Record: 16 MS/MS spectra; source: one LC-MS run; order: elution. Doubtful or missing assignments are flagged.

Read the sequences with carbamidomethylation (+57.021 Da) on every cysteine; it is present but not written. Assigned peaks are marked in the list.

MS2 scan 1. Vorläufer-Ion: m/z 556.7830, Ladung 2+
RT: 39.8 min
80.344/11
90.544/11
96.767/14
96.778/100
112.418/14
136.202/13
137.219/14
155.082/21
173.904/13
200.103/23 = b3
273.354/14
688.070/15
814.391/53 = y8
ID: GAAVTSAYSASK
Reliability: 0.60
Alternatives: nothing close
Precursor neutral mass: 1111.551 Da

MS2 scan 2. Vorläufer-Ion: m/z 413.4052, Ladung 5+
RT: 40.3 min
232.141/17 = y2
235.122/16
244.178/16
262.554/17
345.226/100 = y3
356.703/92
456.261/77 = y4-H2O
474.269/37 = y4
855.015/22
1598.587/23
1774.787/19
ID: GSEHPHEAQKPEVYELRG
Reliability: 0.60
Alternatives: nothing close
Precursor neutral mass: 2061.990 Da

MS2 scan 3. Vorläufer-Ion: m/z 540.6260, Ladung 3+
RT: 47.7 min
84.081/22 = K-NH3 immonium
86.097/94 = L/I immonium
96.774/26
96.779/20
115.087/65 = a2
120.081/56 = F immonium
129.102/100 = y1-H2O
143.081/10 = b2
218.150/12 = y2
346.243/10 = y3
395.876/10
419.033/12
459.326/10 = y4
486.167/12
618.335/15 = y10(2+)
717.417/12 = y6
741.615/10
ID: AAIEKNEFEEIKAK
Reliability: 0.90
Alternatives: nothing close
Precursor mass error: -0.3 ppm; Bonds covered: 6 of 13; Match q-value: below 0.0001; Precursor neutral mass: 1618.856 Da

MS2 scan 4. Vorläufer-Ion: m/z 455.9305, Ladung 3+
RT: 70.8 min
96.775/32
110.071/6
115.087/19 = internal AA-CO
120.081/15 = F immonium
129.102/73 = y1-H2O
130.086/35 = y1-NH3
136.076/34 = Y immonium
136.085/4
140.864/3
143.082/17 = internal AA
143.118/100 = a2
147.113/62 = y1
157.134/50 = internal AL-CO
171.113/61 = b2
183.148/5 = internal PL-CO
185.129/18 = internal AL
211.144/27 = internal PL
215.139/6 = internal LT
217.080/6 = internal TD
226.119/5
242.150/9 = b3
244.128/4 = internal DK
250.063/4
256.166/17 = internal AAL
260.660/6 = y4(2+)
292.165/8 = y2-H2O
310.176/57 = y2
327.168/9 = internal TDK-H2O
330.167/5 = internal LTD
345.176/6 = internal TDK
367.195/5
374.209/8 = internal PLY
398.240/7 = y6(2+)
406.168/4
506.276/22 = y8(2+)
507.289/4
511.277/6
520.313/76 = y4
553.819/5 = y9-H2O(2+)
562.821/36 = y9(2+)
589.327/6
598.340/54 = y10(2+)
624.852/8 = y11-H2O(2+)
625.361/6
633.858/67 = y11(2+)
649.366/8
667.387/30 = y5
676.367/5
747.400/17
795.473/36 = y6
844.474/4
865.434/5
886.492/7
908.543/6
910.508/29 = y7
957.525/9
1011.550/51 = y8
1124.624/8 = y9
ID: VAALTDKFPLYK
Reliability: 0.99
Alternatives: nothing close
Precursor mass error: -0.5 ppm; Bonds covered: 10 of 11; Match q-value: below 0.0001; Precursor neutral mass: 1364.770 Da

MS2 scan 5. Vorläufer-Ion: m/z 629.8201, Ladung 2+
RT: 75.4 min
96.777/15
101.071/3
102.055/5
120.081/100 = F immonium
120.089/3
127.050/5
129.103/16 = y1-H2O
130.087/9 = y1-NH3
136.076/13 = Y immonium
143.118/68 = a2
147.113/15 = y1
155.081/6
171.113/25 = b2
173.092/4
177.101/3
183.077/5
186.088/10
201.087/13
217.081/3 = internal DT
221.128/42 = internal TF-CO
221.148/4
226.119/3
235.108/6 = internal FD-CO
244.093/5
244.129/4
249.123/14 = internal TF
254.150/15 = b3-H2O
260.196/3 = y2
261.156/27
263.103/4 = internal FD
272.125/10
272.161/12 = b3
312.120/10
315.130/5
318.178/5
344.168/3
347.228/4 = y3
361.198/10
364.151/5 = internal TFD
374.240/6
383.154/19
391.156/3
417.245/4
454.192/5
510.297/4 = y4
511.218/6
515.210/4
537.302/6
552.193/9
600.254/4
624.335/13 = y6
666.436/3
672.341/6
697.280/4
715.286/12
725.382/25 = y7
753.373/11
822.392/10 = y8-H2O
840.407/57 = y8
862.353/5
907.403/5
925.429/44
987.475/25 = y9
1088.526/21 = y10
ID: GITFDTGGYSIK
Reliability: 0.99
Alternatives: nothing close
Precursor mass error: +1.2 ppm; Bonds covered: 9 of 11; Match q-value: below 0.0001; Precursor neutral mass: 1257.626 Da
Probably co-isolated: EAEAAGADFVGDTDYINK/3 at m/z 629.29, with 201.087 -> b2, 261.156 -> y2, 374.240 -> y3, 537.302 -> y4, 715.286 -> b8, 753.373 -> y6, 862.353 -> b9, 925.429 -> y8

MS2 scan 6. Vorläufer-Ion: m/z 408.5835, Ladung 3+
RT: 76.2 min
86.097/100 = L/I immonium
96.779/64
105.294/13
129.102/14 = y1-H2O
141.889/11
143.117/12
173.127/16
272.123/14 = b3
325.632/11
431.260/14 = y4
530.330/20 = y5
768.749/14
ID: AAEVPIIVAVNK
Reliability: 0.90
Alternatives: nothing close
Precursor mass error: +0.1 ppm; Bonds covered: 3 of 11; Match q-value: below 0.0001; Precursor neutral mass: 1222.729 Da

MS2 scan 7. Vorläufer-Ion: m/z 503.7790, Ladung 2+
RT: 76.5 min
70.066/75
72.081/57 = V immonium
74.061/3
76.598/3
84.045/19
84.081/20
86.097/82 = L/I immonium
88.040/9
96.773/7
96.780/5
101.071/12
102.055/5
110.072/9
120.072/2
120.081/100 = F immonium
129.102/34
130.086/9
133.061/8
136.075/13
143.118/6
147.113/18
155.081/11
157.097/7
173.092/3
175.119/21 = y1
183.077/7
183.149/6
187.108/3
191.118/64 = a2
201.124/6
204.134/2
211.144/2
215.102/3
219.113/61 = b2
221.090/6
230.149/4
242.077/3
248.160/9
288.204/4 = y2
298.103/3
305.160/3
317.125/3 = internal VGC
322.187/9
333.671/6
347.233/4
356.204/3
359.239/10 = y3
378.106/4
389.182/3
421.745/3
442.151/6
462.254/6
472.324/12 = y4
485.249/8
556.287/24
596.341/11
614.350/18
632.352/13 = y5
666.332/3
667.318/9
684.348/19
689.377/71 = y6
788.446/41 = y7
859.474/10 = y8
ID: FAVGCLAIR
Reliability: 0.99
Alternatives: nothing close
Precursor mass error: +0.5 ppm; Bonds covered: 8 of 8; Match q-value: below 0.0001; Precursor neutral mass: 1005.543 Da
Probably co-isolated: GVKVETPLQAYFR/3 at m/z 503.28, with 157.097 -> b2, 322.187 -> y2, 485.249 -> y3, 556.287 -> y4, 614.350 -> b6, 684.348 -> y5

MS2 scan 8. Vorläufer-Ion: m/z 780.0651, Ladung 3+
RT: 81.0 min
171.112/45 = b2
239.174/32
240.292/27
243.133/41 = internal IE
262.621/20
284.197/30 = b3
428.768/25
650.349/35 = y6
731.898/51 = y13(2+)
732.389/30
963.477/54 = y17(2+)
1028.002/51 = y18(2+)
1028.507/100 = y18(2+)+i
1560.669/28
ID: GLIEGENYPHLSQHIGEFLGK
Reliability: 0.90
Alternatives: nothing close
Precursor mass error: -0.8 ppm; Bonds covered: 5 of 20; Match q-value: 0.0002; Precursor neutral mass: 2337.173 Da

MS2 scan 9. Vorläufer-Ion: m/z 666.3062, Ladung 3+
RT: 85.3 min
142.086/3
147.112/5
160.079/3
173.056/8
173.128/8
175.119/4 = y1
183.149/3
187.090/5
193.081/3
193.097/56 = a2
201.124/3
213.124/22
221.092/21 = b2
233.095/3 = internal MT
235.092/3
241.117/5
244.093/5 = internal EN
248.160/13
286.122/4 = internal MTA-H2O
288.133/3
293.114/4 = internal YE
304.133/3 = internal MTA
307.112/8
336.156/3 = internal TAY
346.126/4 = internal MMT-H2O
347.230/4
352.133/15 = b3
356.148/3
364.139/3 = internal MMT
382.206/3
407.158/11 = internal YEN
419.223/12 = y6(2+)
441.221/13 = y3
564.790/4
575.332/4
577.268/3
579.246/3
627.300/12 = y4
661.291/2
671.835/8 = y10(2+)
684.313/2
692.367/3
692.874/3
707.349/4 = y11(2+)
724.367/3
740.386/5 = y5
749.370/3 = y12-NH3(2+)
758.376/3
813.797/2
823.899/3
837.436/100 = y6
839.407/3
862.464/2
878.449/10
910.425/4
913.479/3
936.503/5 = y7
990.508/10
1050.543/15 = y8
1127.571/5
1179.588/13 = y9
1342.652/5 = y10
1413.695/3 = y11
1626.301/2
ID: GYMMTAYENVPLWHER
Reliability: 0.99
Alternatives: nothing close
Precursor mass error: -0.2 ppm; Bonds covered: 12 of 15; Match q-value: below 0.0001; Precursor neutral mass: 1995.897 Da

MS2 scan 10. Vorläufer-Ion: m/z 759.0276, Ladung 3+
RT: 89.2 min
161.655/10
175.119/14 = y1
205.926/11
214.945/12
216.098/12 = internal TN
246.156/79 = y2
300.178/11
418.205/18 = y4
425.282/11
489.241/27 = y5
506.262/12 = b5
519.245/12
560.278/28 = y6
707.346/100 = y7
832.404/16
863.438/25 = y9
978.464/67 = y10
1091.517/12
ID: ISAAYGDYQTNIDGVFAAGDAR
Reliability: 0.90
Alternatives: nothing close
Precursor mass error: +2.5 ppm; Bonds covered: 9 of 21; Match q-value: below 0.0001; Precursor neutral mass: 2274.061 Da

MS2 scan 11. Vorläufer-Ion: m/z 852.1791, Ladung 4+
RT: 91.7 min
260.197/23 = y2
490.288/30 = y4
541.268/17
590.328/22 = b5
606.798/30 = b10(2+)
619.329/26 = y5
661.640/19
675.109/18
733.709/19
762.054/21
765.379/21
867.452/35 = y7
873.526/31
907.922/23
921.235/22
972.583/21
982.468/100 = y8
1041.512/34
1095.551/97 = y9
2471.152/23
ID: LPEHLSEKYDLTEEEKQQILDTFETEIK
Reliability: 0.90
Alternatives: nothing close
Precursor mass error: -0.1 ppm; Bonds covered: 8 of 27; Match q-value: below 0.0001; Precursor neutral mass: 3404.687 Da

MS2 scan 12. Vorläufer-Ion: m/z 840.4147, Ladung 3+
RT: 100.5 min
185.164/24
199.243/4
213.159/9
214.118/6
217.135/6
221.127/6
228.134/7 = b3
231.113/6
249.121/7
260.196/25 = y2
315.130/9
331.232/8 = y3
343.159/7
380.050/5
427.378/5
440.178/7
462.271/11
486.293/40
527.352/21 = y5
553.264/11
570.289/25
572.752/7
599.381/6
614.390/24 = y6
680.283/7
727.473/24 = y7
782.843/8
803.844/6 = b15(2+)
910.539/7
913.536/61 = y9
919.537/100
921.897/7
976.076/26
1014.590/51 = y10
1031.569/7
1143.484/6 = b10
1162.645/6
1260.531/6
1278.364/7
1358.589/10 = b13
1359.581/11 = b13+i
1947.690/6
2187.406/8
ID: VGAQNMHFEESGAFTGEISPVALK
Reliability: 0.90
Alternatives: nothing close
Precursor mass error: +2.4 ppm; Bonds covered: 10 of 23; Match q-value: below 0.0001; Precursor neutral mass: 2518.222 Da

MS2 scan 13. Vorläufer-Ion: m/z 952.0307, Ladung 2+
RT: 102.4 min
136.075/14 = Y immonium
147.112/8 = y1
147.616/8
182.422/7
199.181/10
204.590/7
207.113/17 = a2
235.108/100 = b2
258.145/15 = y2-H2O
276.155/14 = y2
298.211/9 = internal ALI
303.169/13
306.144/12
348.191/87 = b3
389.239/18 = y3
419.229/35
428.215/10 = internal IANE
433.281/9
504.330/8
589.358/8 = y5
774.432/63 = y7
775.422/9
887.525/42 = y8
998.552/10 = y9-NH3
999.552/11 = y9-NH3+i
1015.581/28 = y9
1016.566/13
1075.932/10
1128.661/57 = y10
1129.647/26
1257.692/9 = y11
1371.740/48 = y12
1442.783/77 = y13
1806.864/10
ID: YALIANELQLGQSIIEK
Reliability: 0.99
Alternatives: nothing close
Precursor mass error: +0.3 ppm; Bonds covered: 13 of 16; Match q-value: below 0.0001; Precursor neutral mass: 1902.047 Da

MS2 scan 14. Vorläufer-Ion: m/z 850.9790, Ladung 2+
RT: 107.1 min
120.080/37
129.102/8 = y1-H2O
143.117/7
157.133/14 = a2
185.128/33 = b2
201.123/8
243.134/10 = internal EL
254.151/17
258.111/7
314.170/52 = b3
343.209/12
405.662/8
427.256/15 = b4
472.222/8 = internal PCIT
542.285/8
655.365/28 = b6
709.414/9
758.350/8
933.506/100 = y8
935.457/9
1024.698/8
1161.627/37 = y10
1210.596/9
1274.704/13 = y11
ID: LAELLDIPCITTITK
Reliability: 0.90
Alternatives: nothing close
Precursor mass error: +0.3 ppm; Bonds covered: 6 of 14; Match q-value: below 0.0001; Precursor neutral mass: 1699.943 Da

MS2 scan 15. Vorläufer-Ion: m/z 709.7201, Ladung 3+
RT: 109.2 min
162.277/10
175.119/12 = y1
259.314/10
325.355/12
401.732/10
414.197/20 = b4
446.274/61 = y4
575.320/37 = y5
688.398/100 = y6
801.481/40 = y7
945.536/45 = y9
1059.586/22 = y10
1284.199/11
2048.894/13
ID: INGEIVTPMLNGSILEGITR
Reliability: 0.90
Alternatives: nothing close
Precursor mass error: -1.0 ppm; Bonds covered: 8 of 19; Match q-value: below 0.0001; Precursor neutral mass: 2126.138 Da

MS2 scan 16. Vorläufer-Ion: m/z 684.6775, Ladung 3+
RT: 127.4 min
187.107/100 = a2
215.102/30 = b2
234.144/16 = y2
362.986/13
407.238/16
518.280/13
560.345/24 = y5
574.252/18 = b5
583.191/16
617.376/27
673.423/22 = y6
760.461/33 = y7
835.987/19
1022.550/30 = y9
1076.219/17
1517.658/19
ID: DVMDLLEDVDFSINVISK
Reliability: 0.90
Alternatives: nothing close
Precursor mass error: -1.3 ppm; Bonds covered: 7 of 17; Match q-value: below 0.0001; Precursor neutral mass: 2051.011 Da

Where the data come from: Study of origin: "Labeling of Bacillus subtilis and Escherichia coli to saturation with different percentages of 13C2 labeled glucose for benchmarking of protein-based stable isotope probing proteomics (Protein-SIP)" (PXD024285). The study covers Escherichia coli and Bacillus subtilis subsp. subtilis 6051-HGW. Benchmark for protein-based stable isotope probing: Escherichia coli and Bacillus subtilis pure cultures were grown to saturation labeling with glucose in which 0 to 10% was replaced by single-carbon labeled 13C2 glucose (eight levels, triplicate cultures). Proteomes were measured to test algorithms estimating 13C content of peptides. Sample details: strain: ATCC 6051; material: cells; medium: Bacillus minimal medium with glucose; treatment: glucose-2-13C labeling; dose: 0% 13C2 glucose (natural abundance). Cleaved with trypsin. Fragmentation was carried out by HCD, with Q Exactive Plus as the instrument.